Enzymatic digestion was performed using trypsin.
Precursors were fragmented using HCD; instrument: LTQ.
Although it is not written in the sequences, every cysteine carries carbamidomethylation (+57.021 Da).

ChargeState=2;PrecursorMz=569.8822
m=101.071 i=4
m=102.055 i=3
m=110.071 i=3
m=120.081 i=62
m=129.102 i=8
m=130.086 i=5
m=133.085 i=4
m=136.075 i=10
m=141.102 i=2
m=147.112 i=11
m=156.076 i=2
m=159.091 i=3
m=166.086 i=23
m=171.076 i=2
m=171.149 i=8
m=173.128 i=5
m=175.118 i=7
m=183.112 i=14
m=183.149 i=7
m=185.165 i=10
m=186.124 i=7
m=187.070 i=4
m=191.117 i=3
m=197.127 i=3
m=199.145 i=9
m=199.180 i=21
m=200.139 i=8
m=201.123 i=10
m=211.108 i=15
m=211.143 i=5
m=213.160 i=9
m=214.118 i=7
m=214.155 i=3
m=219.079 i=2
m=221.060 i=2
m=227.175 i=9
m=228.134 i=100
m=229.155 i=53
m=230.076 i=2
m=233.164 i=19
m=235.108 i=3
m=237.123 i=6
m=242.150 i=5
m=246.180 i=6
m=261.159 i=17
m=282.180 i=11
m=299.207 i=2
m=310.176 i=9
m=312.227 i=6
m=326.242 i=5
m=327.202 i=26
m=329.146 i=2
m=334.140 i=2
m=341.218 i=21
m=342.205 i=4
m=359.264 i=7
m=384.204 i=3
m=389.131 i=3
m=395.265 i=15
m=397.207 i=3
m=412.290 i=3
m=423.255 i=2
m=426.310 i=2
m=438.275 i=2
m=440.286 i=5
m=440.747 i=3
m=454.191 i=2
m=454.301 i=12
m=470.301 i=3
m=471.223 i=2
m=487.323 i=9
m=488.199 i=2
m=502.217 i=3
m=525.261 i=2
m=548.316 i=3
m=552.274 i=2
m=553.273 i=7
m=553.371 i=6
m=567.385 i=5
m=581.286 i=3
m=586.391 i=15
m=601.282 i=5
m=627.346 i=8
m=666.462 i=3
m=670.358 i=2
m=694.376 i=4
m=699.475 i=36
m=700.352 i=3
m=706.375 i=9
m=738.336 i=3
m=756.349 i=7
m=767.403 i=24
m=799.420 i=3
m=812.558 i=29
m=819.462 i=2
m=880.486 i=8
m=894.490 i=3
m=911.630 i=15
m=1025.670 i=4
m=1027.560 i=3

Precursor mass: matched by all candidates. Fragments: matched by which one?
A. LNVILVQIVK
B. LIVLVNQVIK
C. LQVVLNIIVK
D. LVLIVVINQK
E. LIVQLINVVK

Answer: A, LNVILVQIVK.

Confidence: high, 99%
Ion assignments: 228.134 = b2 | 229.155 = y2-NH3 | 699.475 = y6 | 812.558 = y7 | 327.202 = b3 | 341.218 = int(LVQ) | 199.180 = int(IL-CO) | 211.108 = b2-NH3 | 586.391 = y5 | 911.630 = y8 | 454.301 = int(ILVQ) | 147.112 = y1 | 185.165 = int(VI-CO) | 227.175 = int(IL) | 213.160 = int(VI) | 487.323 = y4 | 310.176 = b3-NH3 | 200.139 = a2 | 129.102 = y1-H2O | 186.124 = int(NV-CO) | 359.264 = y3 | 214.118 = int(NV) | 553.371 = b5 | 246.180 = y2 | 440.286 = b4 | 326.242 = int(VIL) | 130.086 = y1-NH3 | 242.150 = int(QI) | 1025.670 = y9 | 101.071 = imm. Q | 470.301 = y4-NH3 | 412.290 = a4 | 214.155 = int(QI-CO) | 299.207 = a3 | 423.255 = b4-NH3